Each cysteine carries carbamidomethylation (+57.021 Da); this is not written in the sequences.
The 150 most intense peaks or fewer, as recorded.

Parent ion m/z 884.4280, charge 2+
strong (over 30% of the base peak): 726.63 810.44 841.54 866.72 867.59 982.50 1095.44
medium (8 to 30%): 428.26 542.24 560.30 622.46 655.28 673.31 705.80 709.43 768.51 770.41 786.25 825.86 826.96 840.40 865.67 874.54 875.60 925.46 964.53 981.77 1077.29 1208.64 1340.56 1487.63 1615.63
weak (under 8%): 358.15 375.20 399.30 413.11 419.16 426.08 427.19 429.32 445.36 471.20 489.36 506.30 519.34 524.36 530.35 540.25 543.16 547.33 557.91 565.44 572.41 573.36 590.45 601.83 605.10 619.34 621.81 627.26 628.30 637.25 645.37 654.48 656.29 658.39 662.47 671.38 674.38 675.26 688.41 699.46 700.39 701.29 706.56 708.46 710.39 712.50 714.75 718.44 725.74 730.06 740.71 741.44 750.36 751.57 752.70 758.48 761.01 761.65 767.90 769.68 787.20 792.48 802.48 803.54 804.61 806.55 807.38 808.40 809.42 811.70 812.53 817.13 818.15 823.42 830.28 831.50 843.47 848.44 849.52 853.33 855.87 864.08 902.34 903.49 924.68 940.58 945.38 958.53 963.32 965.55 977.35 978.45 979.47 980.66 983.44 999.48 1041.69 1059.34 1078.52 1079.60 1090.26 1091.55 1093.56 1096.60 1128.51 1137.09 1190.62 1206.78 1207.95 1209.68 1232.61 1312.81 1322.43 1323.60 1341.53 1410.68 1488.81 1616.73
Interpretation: DLESDIIGDTSGHFQK[+6.0201]
Match probability: 99%
Monoisotopic mass: 1766.8418 Da | Precursor error: -0.2 ppm | Cleavages seen: 14 of 15 | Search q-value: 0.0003
Annotated peaks:
| m/z | ion |
|---|---|
| 428.26 | y3 |
| 565.44 | y4 |
| 622.46 | y5 |
| 709.43 | y6 |
| 810.44 | y7 |
| 925.46 | y8 |
| 982.50 | y9 |
| 1095.44 | y10 |
| 1208.64 | y11 |
| 1410.68 | y13 |
| 705.80 | y13(2+) |
| 770.41 | y14(2+) |
| 826.96 | y15(2+) |
| 358.15 | b3 |
| 560.30 | b5 |
| 673.31 | b6 |
| 786.25 | b7 |
| 843.47 | b8 |
| 958.53 | b9 |
| 1340.56 | b13 |
| 1487.63 | b14 |
| 1615.63 | b15 |
| 547.33 | y4-H2O |
| 964.53 | y9-H2O |
| 1190.62 | y11-H2O |
| 427.19 | b4-H2O |
| 542.24 | b5-H2O |
| 655.28 | b6-H2O |
| 768.51 | b7-H2O |
| 1128.51 | b11-H2O |
| 645.37 | a6 |
| 758.48 | a7 |
| 875.60 | precursor-H2O(2+) |
| 429.32 | y3 iso1 |
| 543.16 | b5-H2O iso1 |
| 674.38 | b6 iso1 |
| 710.39 | y6 iso1 |
| 787.20 | b7 iso1 |
| 965.55 | y9-H2O iso1 |
| 983.44 | y9 iso1 |
| 1096.60 | y10 iso1 |
| 1209.68 | y11 iso1 |
| 1341.53 | b13 iso1 |
| 1488.81 | b14 iso1 |
| 1616.73 | b15 iso1 |

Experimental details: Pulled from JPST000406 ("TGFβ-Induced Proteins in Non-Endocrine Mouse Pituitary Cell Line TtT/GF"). This one is from Mus musculus. Conditions of this sample: strain: TtT/GF; material: cultured cells; silac mix: vehicle (light) and SB431542 TGFβ receptor I inhibitor (heavy); fraction: fraction 1. Proteolysis was carried out with trypsin. Recorded on LTQ Orbitrap. Expect fragment mass errors of up to 0.5 m/z.